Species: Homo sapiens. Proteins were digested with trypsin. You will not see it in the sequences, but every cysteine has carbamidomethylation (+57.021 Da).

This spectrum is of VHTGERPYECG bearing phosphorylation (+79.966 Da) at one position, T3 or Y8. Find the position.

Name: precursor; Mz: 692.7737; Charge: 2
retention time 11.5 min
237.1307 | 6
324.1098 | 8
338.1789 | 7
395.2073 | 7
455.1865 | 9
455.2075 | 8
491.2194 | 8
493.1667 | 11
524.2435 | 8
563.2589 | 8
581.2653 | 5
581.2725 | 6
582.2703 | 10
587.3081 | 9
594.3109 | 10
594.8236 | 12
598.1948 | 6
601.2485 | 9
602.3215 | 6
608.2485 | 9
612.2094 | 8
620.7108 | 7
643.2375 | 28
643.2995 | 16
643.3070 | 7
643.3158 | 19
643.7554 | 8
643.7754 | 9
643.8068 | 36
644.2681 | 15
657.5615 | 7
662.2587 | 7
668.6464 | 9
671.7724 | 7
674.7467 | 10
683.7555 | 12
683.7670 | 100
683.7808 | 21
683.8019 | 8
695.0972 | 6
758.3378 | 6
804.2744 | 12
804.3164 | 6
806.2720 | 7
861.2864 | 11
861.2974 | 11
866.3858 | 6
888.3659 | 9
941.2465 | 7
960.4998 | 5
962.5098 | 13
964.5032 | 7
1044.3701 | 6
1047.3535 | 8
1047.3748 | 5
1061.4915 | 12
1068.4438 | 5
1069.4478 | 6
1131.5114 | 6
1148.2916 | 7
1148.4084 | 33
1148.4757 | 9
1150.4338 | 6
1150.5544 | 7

Site = Y8; peptide = VHTGERPY[Phospho]ECG. Compatible with b5+ at 524.2435, y6+ at 861.2974 and y8+ at 1047.3535: Y8. Not compatible: T3.

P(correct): 0.98
Peak assignments:
861.2974	y6+
1047.3535	y8+
1148.4084	y9+
643.2375	y10++
237.1307	b2+
338.1789	b3+
395.2073	b4+
524.2435	b5+
643.7754	precursor-H3PO4++
683.7670	precursor-H2O++